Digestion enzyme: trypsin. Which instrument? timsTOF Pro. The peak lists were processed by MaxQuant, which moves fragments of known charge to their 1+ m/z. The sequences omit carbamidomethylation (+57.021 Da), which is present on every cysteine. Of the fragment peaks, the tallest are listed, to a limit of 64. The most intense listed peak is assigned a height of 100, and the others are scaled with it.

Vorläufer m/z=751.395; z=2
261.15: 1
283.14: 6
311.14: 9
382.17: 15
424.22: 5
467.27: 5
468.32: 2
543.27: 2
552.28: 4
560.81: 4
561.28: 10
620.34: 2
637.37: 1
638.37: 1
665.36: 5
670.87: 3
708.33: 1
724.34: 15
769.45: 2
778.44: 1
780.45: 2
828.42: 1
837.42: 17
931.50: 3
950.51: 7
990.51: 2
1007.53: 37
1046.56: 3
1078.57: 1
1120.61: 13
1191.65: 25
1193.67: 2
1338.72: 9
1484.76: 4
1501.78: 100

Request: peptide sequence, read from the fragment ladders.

With m/z 751.395 and charge 2+, the precursor has a neutral mass of 1500.775 Da.

y ions: C-terminus first, starting mass water plus a proton (19.018):
y2 261.15: +242.13 = possibly E + L/I, or K + N (order not shown)
y3 424.22: +163.07 = Y
y4 561.28: +137.06 = H
y5 724.34: +163.06 = Y
y6 837.42: +113.08 = L/I
y7 950.51: +113.09 = L/I
y8 1007.53: +57.02 = G
y9 1120.61: +113.08 = L/I
y10 1191.65: +71.04 = A
y11 1338.72: +147.07 = F
Last y -> MH+ (whole peptide): 163.06 = Y

Start at 1.007 (a proton) and follow the b series from the N-terminus:
b2 311.14: +310.13 = possibly F + Y (order not shown)
b3 382.17: +71.03 = A
b5 552.28: +170.11 = possibly A + V, or G + L/I (order not shown)
b6 665.36: +113.08 = L/I
b7 778.44: +113.08 = L/I
b9 1078.57: +300.13 = possibly H + Y, or N + W (order not shown)
Gap between the last b ion and the whole peptide (MH+, less water): 405.20 = unidentified residues

Reading, N- to C-terminus: YFALGLLYHY[242.13 Da] (unresolved stretches are given as masses). L = Leu or Ile.

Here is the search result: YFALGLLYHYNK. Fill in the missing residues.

- NK: calculated 242.138, observed 242.13
The peptide's calculated mass is 1500.777 Da.

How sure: 99%
Labelled peaks:
1501.78: precursor
1007.53: y8
1191.65: y10
837.42: y6
382.17: b3
724.34: y5
1120.61: y9
561.28: y4
311.14: b2
1338.72: y11
950.51: y7
283.14: a2
424.22: y3
665.36: b6
552.28: b5
560.81: y9(2+)
990.51: y8-17
778.44: b7
261.15: y2
1078.57: b9
637.37: a6